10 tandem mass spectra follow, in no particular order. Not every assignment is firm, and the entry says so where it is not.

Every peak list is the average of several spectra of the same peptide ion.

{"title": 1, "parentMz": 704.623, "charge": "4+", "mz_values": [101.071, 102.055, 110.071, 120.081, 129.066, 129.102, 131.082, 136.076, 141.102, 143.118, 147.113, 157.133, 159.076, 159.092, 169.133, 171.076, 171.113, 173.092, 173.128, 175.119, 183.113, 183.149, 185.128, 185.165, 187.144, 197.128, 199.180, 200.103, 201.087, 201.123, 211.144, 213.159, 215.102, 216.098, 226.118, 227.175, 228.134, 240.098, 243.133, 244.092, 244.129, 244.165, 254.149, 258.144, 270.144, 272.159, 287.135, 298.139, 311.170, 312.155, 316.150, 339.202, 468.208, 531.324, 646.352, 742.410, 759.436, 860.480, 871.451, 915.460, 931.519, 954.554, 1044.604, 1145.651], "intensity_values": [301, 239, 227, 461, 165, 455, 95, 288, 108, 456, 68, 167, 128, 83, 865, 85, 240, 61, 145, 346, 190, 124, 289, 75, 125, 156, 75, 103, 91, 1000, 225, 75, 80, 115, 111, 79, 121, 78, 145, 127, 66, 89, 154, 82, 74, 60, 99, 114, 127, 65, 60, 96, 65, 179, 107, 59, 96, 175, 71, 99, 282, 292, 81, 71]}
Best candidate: DLSAQDKLVQQDLTDTLATLDKIDR, 90%
Theoretical neutral mass: 2814.4611 Da; Protein match: Mechanosensitive channel MscK (mscK, P77338); Taxon: Escherichia coli; Residues whose order the peaks leave open: D1-S3, A4-L8, V9-D15, K22-D24
Fragment matches:
imm. Q: 101.07
y(1): 175.12
a(2): 201.12
int. LSA-H2O: 254.15
int. LSA: 272.16
int. SAQ: 287.14
b(3)-H2O: 298.14
b(3): 316.15
y(4): 531.32
y(5): 646.35
y(6)-NH3: 742.41
y(6): 759.44
y(7): 860.48
b(8): 871.45
y(8): 931.52
y(9): 1044.60
y(10): 1145.65

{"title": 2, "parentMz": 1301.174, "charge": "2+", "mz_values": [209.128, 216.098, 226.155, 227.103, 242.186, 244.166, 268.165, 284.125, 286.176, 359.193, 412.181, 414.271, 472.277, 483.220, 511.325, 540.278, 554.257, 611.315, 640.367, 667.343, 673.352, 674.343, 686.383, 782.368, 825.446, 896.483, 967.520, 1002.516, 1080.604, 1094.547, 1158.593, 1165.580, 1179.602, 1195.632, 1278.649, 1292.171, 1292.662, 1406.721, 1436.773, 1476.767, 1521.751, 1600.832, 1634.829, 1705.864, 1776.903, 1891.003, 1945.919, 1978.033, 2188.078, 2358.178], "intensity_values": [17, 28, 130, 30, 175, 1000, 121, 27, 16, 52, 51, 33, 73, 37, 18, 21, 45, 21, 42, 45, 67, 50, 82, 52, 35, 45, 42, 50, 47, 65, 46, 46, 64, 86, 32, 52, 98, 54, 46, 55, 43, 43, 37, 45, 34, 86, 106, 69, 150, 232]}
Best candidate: ATLKPEGQAALDQLYSQLSN(+0.98)LDPK, 98%
Theoretical neutral mass: 2600.3334 Da; Protein match: Outer membrane protein A (ompA, P0A910); Taxon: Escherichia coli; Residues whose order the peaks leave open: A1-L3, G7-Q8, S16-L18, S19-N20, P23-K24
Fragment matches:
int. SQ: 216.10
y(2)-H2O: 226.16
int. PE: 227.10
int. LK: 242.19
y(2): 244.17
b(3)-H2O: 268.17
int. PEG: 284.13
b(3): 286.18
y(3): 359.19
int. PEGQ: 412.18
b(4): 414.27
y(4): 472.28
int. PEGQA: 483.22
b(5): 511.33
int. PEGQAA: 554.26
b(6): 640.37
y(6): 674.34
b(8): 825.45
b(9): 896.48
b(10): 967.52
y(9): 1002.52
b(11): 1080.60
y(20)++: 1094.55
y(21)++: 1158.59
y(10): 1165.58
b(22)++: 1179.60
b(12): 1195.63
y(11): 1278.65
p-H2O++: 1292.17
p-NH3++: 1292.66
y(12): 1406.72
b(14): 1436.77
y(13): 1521.75
y(14): 1634.83
y(15): 1705.86
y(16): 1776.90
y(20): 2188.08
b(22): 2358.18

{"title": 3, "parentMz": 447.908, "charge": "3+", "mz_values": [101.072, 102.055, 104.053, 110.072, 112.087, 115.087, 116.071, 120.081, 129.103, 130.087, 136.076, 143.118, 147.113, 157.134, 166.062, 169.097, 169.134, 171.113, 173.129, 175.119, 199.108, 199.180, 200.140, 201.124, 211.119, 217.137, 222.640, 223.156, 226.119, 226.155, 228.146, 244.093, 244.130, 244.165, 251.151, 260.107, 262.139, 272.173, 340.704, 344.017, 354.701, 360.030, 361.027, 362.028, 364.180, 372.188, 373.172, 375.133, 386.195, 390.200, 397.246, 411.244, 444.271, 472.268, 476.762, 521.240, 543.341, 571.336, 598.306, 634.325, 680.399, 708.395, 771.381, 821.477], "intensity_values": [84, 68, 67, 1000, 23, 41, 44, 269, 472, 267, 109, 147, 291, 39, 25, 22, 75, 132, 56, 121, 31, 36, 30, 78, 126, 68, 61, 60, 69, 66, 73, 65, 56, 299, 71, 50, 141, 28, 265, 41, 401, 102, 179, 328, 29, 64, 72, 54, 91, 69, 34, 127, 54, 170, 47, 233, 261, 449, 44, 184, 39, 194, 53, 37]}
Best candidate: ARPFVHIMQDK, 99%
Theoretical neutral mass: 1340.7023 Da; Protein match: Bifunctional glutathionylspermidine synthetase/amidase (gss, P0AES0); Taxon: Escherichia coli; Residues whose order the peaks leave open: A1-R2, P3-F4
Fragment matches:
imm. Q: 101.07
imm. M: 104.05
imm. H: 110.07
imm. R-NH3: 112.09
imm. F: 120.08
y(1)-H2O: 129.10
y(1)-NH3: 130.09
y(1): 147.11
b(2)-NH3: 211.12
int. HI-CO: 223.16
b(2): 228.15
int. QD: 244.09
y(2)-H2O: 244.13
int. HI: 251.15
int. MQ: 260.11
y(2): 262.14
b(6)++: 354.70
y(3)-H2O: 372.19
y(3)-NH3: 373.17
int. MQD: 375.13
y(6)++: 386.20
y(3): 390.20
b(7)++: 411.24
a(4): 444.27
b(4): 472.27
b(8)++: 476.76
y(4): 521.24
a(5): 543.34
b(5): 571.34
b(10)++: 598.31
y(5): 634.33
a(6): 680.40
b(6): 708.40
y(6): 771.38
b(7): 821.48

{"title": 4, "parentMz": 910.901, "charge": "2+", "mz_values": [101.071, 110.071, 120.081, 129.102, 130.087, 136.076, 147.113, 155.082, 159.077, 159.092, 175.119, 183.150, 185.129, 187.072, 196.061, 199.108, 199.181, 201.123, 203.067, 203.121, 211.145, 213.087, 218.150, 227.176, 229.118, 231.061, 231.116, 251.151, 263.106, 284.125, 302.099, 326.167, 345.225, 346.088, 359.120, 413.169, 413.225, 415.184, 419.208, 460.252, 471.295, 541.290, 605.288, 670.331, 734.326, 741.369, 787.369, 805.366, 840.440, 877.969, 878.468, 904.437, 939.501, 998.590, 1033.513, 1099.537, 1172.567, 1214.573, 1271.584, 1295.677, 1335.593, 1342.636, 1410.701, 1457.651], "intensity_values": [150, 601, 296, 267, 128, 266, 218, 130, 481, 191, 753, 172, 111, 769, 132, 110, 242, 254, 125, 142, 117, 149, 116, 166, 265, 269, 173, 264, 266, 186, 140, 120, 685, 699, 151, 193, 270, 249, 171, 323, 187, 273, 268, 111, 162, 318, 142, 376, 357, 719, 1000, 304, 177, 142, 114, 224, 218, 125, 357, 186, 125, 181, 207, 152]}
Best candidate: DALDAGDC(+57.02)VVAEWRPM(+15.99), 95%
Theoretical neutral mass: 1819.7869 Da; Protein match: 2-oxoglutarate dehydrogenase E1 component (sucA, P0AFG3); Taxon: Escherichia coli; Residues whose order the peaks leave open: D1-A2, L3-D4, G6-V9, P15-M16
Fragment matches:
a(2): 159.08
imm. W: 159.09
b(2): 187.07
y(2)-CH4SO: 199.11
y(2): 263.11
int. DAGD: 359.12
b(4): 415.18
y(3): 419.21
y(4)-CH4SO: 541.29
y(4): 605.29
y(5)-CH4SO: 670.33
y(5): 734.33
y(6)-CH4SO: 741.37
y(6): 805.37
y(7)-CH4SO: 840.44
y(7): 904.44
y(8)-CH4SO: 939.50
y(9)-CH4SO: 1099.54
y(10)-CH4SO: 1214.57
y(11)-CH4SO: 1271.58
y(11): 1335.59
y(12)-CH4SO: 1342.64
y(13)-CH4SO: 1457.65

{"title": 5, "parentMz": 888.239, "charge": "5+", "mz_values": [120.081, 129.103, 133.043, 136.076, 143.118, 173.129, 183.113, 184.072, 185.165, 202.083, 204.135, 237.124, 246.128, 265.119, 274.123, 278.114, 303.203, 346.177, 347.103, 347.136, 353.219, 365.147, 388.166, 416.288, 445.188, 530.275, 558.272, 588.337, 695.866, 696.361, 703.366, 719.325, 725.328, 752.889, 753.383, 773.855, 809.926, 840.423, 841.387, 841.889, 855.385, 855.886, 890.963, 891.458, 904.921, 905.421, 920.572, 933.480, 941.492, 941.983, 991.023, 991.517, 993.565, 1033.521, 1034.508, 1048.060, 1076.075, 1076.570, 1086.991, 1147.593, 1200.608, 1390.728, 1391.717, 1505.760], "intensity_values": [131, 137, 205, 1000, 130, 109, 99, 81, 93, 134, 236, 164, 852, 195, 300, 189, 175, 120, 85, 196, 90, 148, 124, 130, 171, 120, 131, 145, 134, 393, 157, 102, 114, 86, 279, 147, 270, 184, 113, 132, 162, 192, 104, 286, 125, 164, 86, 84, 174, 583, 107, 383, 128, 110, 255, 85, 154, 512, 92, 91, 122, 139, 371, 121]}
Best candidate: C(+57.02)INGITANKEVC(+57.02)EGYVYNSIGIVTYLNPFIGHHN(+0.98)GDIVGK, 99%
Theoretical neutral mass: 4436.1569 Da; Protein match: Aspartate ammonia-lyase (aspA, P0AC38); Taxon: Escherichia coli; Residues whose order the peaks leave open: C1-I2, T6-V11, C12-G14, Y17-S19, P28-F29, G31-H32, G35-D36, G39-K40
Fragment matches:
imm. F: 120.08
y(1)-H2O: 129.10
a(1): 133.04
imm. Y: 136.08
int. NS-H2O: 184.07
int. NS: 202.08
y(2): 204.14
int. TY-CO: 237.12
a(2): 246.13
int. TY: 265.12
b(2): 274.12
int. YN: 278.11
y(3): 303.20
int. C(+57.02)EG: 347.10
int. YNS-H2O: 347.14
int. YNS: 365.15
b(3): 388.17
y(4): 416.29
b(4): 445.19
a(5): 530.28
b(5): 558.27
y(6): 588.34
y(13)++: 696.36
y(7): 703.37
y(14)++: 753.38
b(14)++: 773.86
y(15)++: 809.93
y(8): 840.42
b(15)++: 855.39
b(15)++ isotope: 855.89
y(16)++: 891.46
b(16)++: 904.92
b(16)++ isotope: 905.42
y(17)++: 941.98
y(18)++: 991.52
y(10): 1034.51
y(19)++: 1048.06
y(20)++: 1076.57
b(19)++: 1086.99
y(11): 1147.59
b(11): 1200.61
y(13): 1391.72
y(14): 1505.76

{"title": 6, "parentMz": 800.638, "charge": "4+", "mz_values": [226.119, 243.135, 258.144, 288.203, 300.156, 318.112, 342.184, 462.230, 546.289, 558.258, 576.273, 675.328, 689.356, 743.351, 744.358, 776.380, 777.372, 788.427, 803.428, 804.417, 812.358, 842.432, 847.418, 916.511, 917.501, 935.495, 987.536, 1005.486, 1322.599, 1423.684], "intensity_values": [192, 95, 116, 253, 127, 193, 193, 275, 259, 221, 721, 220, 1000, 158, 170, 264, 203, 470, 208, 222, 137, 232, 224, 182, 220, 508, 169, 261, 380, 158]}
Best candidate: DIKEQEVYMGEIPLMTDNGTFVINGTER, 90%
Theoretical neutral mass: 3198.5213 Da; Protein match: DNA-directed RNA polymerase subunit beta (rpoB, P0A8V2); Taxon: Escherichia coli; Residues whose order the peaks leave open: D1-E6, M9-E11, I12-M15, T16-T20, G25-R28
Fragment matches:
int. EI: 243.14
int. KE: 258.14
int. GEI: 300.16
int. MGE: 318.11
int. PLM: 342.18
y(4): 462.23
y(5)-H2O: 558.26
y(5): 576.27
y(6): 689.36
b(6): 743.35
y(7): 788.43
b(7): 842.43
y(8): 935.50
b(8): 1005.49
b(11): 1322.60
y(13): 1423.68

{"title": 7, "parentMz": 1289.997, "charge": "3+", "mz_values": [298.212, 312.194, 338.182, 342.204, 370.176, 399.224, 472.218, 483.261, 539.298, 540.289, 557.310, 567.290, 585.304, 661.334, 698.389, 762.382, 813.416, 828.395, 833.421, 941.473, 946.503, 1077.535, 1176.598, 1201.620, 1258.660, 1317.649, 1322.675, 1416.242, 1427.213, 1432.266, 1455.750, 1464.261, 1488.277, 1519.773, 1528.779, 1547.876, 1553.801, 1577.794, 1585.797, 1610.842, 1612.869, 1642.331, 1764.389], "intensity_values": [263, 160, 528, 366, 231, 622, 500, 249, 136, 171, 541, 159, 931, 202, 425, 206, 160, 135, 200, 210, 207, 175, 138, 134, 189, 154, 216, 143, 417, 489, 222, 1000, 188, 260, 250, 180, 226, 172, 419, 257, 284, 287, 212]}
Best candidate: DLIGWIDQPSVELSNALMHHPDINLILATGGPGM(+15.99)VK, 90%
Theoretical neutral mass: 3866.9699 Da; Protein match: Bifunctional aldehyde-alcohol dehydrogenase AdhE (adhE, P0A9Q7); Taxon: Escherichia coli; Residues whose order the peaks leave open: D1-I3, P9-V11, E12-L13, S14-I26, G30-K36
Fragment matches:
int. ILA: 298.21
b(3): 342.20
b(4): 399.22
int. GWID: 472.22
a(5): 557.31
b(5)-H2O: 567.29
b(5): 585.30
y(7): 661.33
b(6): 698.39
y(8): 762.38
b(7): 813.42
y(9): 833.42
b(8): 941.47
y(10): 946.50
y(23)++: 1201.62
y(25)++: 1322.68
y(28)-CH4SO++: 1432.27
y(28)-NH3++: 1455.75
y(28)++: 1464.26
y(29)-NH3++: 1519.77
y(16)-CH4SO: 1547.88
y(30)-CH4SO++: 1553.80
y(30)++: 1585.80
y(31)++: 1642.33

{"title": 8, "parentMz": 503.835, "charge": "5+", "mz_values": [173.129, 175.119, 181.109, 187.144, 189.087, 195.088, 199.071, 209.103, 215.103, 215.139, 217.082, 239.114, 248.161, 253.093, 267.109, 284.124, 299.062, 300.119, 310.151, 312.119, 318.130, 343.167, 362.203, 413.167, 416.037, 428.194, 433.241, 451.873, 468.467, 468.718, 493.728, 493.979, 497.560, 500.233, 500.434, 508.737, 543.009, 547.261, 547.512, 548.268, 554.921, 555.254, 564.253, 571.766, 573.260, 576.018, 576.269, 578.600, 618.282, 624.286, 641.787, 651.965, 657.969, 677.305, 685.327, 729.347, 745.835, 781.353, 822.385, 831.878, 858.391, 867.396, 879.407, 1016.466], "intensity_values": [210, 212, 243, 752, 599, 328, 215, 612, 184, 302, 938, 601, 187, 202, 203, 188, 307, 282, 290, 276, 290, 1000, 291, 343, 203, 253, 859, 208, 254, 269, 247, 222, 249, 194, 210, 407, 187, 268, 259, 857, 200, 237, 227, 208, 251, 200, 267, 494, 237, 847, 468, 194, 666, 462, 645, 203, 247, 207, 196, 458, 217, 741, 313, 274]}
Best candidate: (+42.01)-ATDTLTHATAHAHEHGHHDAGGTK, 99%
Theoretical neutral mass: 2514.1385 Da; Protein match: Cytochrome bo(3) ubiquinol oxidase subunit 3 (cyoC, P0ABJ3); Taxon: Escherichia coli; Residues whose order the peaks leave open: A1-T2, T4-L5, T23-K24
Fragment matches:
int. HA-CO: 181.11
int. TL-CO: 187.14
int. TD-CO: 189.09
int. HG: 195.09
int. TD-H2O: 199.07
int. HA: 209.10
b(2): 215.10
int. TL: 215.14
int. TD: 217.08
int. TH: 239.11
y(2): 248.16
int. HD: 253.09
int. HE: 267.11
int. TDT-H2O: 300.12
int. THA: 310.15
b(3)-H2O: 312.12
int. TDT: 318.13
y(7)++: 343.17
y(4): 362.20
b(4)-H2O: 413.17
y(12)+++: 428.19
y(5): 433.24
y(13)+++: 451.87
y(14)+++: 497.56
p-H2O^5: 500.23
p-NH3^5: 500.43
y(10)++: 508.74
y(6): 548.27
y(16)+++: 554.92
y(16)+++ isotope: 555.25
y(11)-H2O++: 564.25
y(11)++: 573.26
y(17)+++: 578.60
y(18)+++: 624.29
y(12)++: 641.79
y(19)+++: 657.97
y(13)++: 677.31
y(7): 685.33
y(21)+++: 729.35
y(14)++: 745.84
y(15)++: 781.35
y(8): 822.39
y(16)++: 831.88
y(17)-H2O++: 858.39
y(17)++: 867.40
y(9): 879.41
y(10): 1016.47

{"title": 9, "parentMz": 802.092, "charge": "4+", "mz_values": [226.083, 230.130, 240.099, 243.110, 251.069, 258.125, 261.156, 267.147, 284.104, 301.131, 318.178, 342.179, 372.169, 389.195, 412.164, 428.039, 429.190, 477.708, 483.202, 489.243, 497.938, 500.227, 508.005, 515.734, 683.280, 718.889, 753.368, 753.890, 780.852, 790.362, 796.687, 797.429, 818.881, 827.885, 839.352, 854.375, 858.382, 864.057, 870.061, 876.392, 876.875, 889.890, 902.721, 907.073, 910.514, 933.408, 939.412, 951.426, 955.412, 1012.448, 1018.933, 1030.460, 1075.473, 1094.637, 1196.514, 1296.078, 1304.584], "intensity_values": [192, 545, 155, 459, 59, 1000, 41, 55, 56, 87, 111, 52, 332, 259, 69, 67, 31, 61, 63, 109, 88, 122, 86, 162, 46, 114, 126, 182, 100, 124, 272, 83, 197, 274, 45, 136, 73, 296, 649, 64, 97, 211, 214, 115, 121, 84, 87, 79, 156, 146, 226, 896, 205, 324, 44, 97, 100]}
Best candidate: AWNQPGNNGQDRDPWGS(+79.97)SKPGGNSEGNGNK, 50%; alternatively AWNQPGNNGQDRDPWGSS(+79.97)KPGGNSEGNGNK, 40%
Protein match: Modulator of FtsH protease HflK (hflK, P0ABC7); Taxon: Escherichia coli
Fragment matches under the best match:
a(2): 230.13
int. NQ: 243.11
b(2): 258.13
y(2): 261.16
y(6)-NH3++: 301.13
y(3): 318.18
b(3): 372.17
int. WNQ: 429.19
b(4)-NH3: 483.20
y(5): 489.24
b(4): 500.23
y(11)++: 515.73
y(17)-H3PO4++: 827.89
y(9)-H2O: 858.38
y(9): 876.39
y(17)++: 876.88
y(26)+++: 902.72
y(10): 933.41
b(9): 939.41
y(19)++: 1012.45
y(11): 1030.46
y(26)-H3PO4++: 1304.58

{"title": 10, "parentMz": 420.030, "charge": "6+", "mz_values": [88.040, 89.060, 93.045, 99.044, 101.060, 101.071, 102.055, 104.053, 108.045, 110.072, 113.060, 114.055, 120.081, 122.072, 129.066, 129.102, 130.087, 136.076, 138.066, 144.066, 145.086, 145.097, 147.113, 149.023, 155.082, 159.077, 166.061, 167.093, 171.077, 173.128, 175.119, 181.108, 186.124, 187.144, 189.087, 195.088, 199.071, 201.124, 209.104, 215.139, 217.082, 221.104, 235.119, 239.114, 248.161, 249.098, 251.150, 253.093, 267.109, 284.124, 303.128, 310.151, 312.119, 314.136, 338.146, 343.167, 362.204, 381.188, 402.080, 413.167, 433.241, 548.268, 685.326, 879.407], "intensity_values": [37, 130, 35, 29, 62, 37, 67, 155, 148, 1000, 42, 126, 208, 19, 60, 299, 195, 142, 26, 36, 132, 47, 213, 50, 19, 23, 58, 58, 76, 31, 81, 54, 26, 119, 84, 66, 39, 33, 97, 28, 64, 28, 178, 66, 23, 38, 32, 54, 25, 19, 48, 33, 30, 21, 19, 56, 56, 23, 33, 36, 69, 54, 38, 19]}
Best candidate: (+42.01)-ATDTLTHATAHAHEHGHHDAGGTK, 90%
Theoretical neutral mass: 2514.1385 Da; Protein match: Cytochrome bo(3) ubiquinol oxidase subunit 3 (cyoC, P0ABJ3); Taxon: Escherichia coli; Residues whose order the peaks leave open: T2-H15, G16-H17
Fragment matches:
imm. D: 88.04
imm. E: 102.06
imm. H: 110.07
b(1): 114.06
y(1)-H2O: 129.10
y(1)-NH3: 130.09
y(1): 147.11
y(2): 248.16
int. THA: 310.15
b(3)-H2O: 312.12
int. AHE: 338.15
y(7)++: 343.17
y(4): 362.20
int. HATA: 381.19
b(4)-H2O: 413.17
y(5): 433.24
y(6): 548.27
y(7): 685.33
y(9): 879.41

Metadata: The analysed material came from Escherichia coli. These are HCD spectra.